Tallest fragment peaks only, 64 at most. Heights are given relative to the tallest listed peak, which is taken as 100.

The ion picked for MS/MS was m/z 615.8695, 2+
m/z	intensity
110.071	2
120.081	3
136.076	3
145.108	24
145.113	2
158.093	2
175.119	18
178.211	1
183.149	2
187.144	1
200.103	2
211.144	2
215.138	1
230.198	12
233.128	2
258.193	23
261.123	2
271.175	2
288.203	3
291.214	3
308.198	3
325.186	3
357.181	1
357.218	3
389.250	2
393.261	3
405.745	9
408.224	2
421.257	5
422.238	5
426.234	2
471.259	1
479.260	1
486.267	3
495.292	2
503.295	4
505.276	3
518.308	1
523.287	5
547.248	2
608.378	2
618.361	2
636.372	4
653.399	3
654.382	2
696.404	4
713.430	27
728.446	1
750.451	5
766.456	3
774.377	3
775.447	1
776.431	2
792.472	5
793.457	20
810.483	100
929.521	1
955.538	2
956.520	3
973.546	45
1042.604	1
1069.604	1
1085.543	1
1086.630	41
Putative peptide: (itraq4)-LYPPLNTIR, probability 0.99
Formula: C55[13C]3H95N14[15N]O14; Calculated mass: 1229.7254 Da; Precursor mass error: -0.8 ppm; Matched intensity: 79%; Organism: Mus musculus; Observed mass: 1229.724 Da
Explained peaks:
mz,ion
175.119,y1
288.203,y2
389.250,y3
503.295,y4
713.430,y6
357.218,y6^2+
810.483,y7
405.745,y7^2+
973.546,y8
258.193,b1
421.257,b2
518.308,b3
728.446,b5
158.093,y1-NH3
271.175,y2-NH3
486.267,y4-NH3
696.404,y6-NH3
792.472,y7-H2O
793.457,y7-NH3
955.538,y8-H2O
956.520,y8-NH3
230.198,a1
393.261,a2
183.149,int PL-CO
187.144,int TI-CO
211.144,int PL
215.138,int TI
233.128,int YP-CO
261.123,int YP
308.198,int PPL
325.186,int PLN
422.238,int PPLN
426.234,int PLNT
471.259,int YPPL
523.287,int PPLNT
636.372,int PPLNTI
136.076,immonium Y
145.108,cleaved tag

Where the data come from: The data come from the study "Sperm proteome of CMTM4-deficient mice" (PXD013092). Sample: Mus musculus. Digestion enzyme: trypsin. The instrument in this experiment was Q Exactive.